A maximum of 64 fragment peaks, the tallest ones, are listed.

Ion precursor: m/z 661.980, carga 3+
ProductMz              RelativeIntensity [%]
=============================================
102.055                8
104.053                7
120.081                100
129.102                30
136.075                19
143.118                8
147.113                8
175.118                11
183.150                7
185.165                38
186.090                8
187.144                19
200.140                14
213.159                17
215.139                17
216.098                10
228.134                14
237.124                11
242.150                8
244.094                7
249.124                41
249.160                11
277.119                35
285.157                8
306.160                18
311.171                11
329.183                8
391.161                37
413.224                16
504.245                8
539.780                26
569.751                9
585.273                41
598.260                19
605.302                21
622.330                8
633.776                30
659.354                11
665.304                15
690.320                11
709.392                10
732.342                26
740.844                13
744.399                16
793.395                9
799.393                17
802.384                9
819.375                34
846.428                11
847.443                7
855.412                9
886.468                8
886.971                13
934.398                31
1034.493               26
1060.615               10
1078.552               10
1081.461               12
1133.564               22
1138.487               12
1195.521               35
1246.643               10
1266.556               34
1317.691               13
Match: FENLTLAGGFDSFGDTHR, 99%
Modified residues: none; Monoisotopic mass: 1982.9123 Da; Intensity explained: 62%; Bonds covered: 14 of 17; Source protein: DNA polymerase III subunit alpha (Celly_1702, F0RAX0); Taxon: Cellulophaga lytica; Observed mass: 1982.918 Da; Residues the ladder does not order: F1-E2, G14-D15, T16-H17
Fragment assignments: 175.118 y1, 413.224 y3, 585.273 y5, 732.342 y6, 819.375 y7, 934.398 y8, 1081.461 y9, 1138.487 y10, 569.751 y10²⁺, 1195.521 y11, 598.260 y11²⁺, 1266.556 y12, 633.776 y12²⁺, 690.320 y13²⁺, 740.844 y14²⁺, 277.119 b2, 391.161 b3, 504.245 b4, 605.302 b5, 846.428 b8, 249.124 a2, 187.144 internal-LT-CO, 200.140 internal-NL-CO, 215.139 internal-LT, 216.098 internal-EN-CO, 228.134 internal-NL, 242.150 internal-LAG, 244.094 internal-EN, 311.171 internal-NLT-H2O, 329.183 internal-NLT, 102.055 imm. E, 120.081 imm. F

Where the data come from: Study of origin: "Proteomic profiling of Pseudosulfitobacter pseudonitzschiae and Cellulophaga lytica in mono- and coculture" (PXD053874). Species in the dataset: Cellulophaga lytica and Pseudosulfitobacter pseudonitzschiae. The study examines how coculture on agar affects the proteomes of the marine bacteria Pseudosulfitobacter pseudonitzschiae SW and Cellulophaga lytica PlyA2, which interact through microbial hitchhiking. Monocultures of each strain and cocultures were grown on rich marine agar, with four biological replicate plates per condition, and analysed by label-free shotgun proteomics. Conditions of this sample: material: cells from agar colonies; medium: RMAR agar (1.2% agar). Proteins were subjected to digestion with trypsin. Spectra from Orbitrap Exploris 480, fragmentation method HCD.